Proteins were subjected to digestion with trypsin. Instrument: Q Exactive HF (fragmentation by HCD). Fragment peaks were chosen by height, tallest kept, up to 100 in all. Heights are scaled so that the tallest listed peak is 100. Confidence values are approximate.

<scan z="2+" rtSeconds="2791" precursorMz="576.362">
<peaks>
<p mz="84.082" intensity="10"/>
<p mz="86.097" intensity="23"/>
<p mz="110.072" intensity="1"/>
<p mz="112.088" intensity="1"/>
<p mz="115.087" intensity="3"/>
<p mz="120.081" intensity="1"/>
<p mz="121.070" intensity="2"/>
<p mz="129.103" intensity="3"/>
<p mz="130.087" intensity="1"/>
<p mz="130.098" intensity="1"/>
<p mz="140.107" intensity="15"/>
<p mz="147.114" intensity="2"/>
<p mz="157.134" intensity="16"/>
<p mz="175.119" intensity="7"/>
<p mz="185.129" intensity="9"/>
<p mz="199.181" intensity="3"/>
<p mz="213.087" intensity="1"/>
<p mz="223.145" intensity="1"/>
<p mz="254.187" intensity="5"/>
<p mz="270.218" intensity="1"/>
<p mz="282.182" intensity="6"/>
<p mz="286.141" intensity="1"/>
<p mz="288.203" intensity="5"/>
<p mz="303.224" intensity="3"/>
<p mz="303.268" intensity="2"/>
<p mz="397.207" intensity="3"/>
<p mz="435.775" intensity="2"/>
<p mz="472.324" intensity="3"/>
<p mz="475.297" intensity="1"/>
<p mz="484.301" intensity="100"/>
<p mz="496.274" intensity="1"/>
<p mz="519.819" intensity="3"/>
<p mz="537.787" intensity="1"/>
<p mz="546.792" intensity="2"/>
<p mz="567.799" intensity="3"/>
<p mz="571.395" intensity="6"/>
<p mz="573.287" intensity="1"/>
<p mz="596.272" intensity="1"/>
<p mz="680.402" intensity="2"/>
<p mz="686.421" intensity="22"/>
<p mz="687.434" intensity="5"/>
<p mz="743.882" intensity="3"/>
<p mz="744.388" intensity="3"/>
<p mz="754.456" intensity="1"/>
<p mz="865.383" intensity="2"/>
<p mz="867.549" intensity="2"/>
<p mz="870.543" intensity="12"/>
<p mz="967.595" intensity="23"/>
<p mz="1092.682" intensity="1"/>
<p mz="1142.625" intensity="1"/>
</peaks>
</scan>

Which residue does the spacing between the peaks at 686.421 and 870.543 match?
The gap equals 184.122 and corresponds to lysine (K) with propionylation, which has a residue mass of 184.121.

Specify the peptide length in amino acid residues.
Its length is 9 residues.

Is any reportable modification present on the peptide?
Yes, the peptide has propionylation on K4 and propionylation on K7.

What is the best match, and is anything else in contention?
1. LAPK[+56.0262]DVK[+56.0262]IR - strong, 90%

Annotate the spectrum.
175.119 = y1 +R, 288.203 = y2 +I, 472.324 = y3 +K[+56.0262], 571.395 = y4 +V, 686.421 = y5 +D, 870.543 = y6 +K[+56.0262], 435.775 = y6++, 967.595 = y7 +P, 484.301 = y7++, 519.819 = y8++ +A, 185.129 = b2 +LA, 282.182 = b3 +P, 680.402 = b6 +K[+56.0262]DV, 475.297 = y7-H2O++, 157.134 = a2, 254.187 = a3, 397.207 = int(PK[+56.0262]D), 496.274 = int(PK[+56.0262]DV), 86.097 = immonium L/I, 112.088 = immonium R-NH3

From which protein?
Alpha-centractin (ACTR1A, P61163), residues 321 to 329.

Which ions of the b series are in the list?
b2, b3 and b6.

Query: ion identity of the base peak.
The peak at m/z 484.301 is the ion y7++, which here means the last 7 residues (PKDVKIR), charge 2+.